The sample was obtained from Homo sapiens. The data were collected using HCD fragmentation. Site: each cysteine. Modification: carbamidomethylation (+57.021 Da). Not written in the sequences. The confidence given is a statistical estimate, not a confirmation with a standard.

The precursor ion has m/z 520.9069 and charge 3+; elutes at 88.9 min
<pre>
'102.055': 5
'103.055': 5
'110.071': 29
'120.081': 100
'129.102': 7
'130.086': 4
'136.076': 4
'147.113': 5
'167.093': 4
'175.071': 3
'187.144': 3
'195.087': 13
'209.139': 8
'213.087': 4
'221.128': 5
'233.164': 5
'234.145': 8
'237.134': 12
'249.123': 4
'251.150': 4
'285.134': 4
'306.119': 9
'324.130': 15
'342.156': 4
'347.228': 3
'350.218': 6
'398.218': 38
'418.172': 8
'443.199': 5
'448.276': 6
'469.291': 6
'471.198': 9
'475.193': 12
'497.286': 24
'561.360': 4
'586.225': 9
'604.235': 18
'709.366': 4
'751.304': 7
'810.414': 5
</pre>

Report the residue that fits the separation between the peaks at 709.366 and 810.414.
The gap is 101.048, which matches threonine (T), residue mass 101.048.

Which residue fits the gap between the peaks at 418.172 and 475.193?
For a gap of 57.021, the match is glycine (G), with residue mass 57.021.

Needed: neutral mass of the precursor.
Using (m/z − 1.00728) × 3, the mass is 1559.699 Da.

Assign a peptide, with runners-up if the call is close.
FLHVPDTFEGHFD - very high

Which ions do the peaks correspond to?
m/z 102.06: immonium E
m/z 110.07: immonium H
m/z 120.08: immonium F
m/z 167.09: int(GH-CO)
m/z 195.09: int(GH)
m/z 209.14: int(HV-CO)
m/z 213.09: int(PD)
m/z 221.13: int(TF-CO)
m/z 233.16: a2
m/z 237.13: int(HV)
m/z 249.12: int(TF)
m/z 251.15: int(LH)
m/z 285.13: int(HF)
m/z 306.12: int(EGH-H2O)
m/z 324.13: int(EGH)
m/z 342.16: int(GHF)
m/z 350.22: int(LHV)
m/z 398.22: b3
m/z 418.17: y3
m/z 469.29: a4
m/z 471.20: int(FEGH)
m/z 475.19: y4
m/z 497.29: b4
m/z 586.23: y5-H2O
m/z 604.24: y5
m/z 709.37: b6
m/z 751.30: y6
m/z 810.41: b7

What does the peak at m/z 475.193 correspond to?
The peak at m/z 475.193 is assigned to y4, which represents the last 4 residues (GHFD), charge 1+.

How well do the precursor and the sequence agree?
Error -3.6 ppm vs. calculated m/z 520.9088.